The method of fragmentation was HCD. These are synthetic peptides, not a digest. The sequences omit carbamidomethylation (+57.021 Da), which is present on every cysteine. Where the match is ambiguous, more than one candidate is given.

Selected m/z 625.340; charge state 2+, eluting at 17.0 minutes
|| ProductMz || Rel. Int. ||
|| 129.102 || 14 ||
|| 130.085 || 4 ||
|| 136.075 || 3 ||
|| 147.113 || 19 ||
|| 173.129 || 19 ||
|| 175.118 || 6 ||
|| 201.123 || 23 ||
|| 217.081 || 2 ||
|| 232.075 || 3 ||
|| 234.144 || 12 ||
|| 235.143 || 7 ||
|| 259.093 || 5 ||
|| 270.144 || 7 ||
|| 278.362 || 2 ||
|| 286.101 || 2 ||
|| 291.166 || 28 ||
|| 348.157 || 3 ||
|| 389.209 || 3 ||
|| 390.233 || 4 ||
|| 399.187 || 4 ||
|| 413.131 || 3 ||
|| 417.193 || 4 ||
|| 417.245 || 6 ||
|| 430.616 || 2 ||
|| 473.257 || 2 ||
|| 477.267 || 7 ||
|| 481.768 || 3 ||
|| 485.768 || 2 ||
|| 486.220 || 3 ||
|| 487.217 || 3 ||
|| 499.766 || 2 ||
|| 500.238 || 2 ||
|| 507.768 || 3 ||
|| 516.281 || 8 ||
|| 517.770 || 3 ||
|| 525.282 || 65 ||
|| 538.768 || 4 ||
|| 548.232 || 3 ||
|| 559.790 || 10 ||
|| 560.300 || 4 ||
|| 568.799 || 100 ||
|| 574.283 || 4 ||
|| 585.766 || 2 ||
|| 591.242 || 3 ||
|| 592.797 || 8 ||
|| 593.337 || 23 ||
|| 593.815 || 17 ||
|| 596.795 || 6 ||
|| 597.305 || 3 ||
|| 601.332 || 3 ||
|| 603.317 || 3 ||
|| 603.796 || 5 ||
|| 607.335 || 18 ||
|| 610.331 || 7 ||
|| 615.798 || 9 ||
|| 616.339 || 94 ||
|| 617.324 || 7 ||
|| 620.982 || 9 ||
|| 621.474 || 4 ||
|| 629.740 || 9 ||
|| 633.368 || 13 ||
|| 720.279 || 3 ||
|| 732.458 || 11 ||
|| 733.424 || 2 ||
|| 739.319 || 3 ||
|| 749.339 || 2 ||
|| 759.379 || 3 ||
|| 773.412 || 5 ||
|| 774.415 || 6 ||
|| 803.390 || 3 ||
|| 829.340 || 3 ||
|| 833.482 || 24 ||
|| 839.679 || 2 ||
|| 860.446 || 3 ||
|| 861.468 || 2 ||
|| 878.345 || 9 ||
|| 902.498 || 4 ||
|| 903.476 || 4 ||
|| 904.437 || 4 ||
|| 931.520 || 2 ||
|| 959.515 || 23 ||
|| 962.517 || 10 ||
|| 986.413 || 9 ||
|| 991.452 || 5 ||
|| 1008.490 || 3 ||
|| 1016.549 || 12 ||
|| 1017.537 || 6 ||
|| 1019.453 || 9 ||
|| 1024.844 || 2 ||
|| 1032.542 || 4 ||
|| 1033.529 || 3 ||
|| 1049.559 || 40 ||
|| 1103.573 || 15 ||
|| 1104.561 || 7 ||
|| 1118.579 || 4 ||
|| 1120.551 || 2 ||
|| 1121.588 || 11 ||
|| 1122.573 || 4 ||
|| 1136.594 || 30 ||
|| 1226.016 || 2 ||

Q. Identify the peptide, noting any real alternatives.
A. ISSETVRSVGSK [0.99]

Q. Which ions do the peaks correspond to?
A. 129.102 [y1-H2O] | 130.085 [y1-NH3] | 147.113 [y1] | 173.129 [a2] | 201.123 [b2] | 217.081 [int. SE] | 234.144 [y2] | 270.144 [b3-H2O] | 291.166 [y3] | 390.233 [y4] | 399.187 [b4-H2O] | 417.193 [b4] | 417.245 [y8^2] | 473.257 [y9-NH3^2] | 477.267 [y5] | 481.768 [y9^2] | 499.766 [b10-H2O^2] | 500.238 [b5-H2O] | 516.281 [y10-H2O^2] | 525.282 [y10^2] | 559.790 [y11-H2O^2] | 568.799 [y11^2] | 616.339 [prec-H2O^2] | 633.368 [y6] | 773.412 [b7] | 833.482 [y8] | 860.446 [b8] | 931.520 [a9] | 959.515 [b9] | 962.517 [y9] | 1016.549 [b10] | 1032.542 [y10-NH3] | 1049.559 [y10] | 1103.573 [b11] | 1118.579 [y11-H2O] | 1136.594 [y11]

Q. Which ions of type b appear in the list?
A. b2, b4, b7, b8, b9, b10 and b11.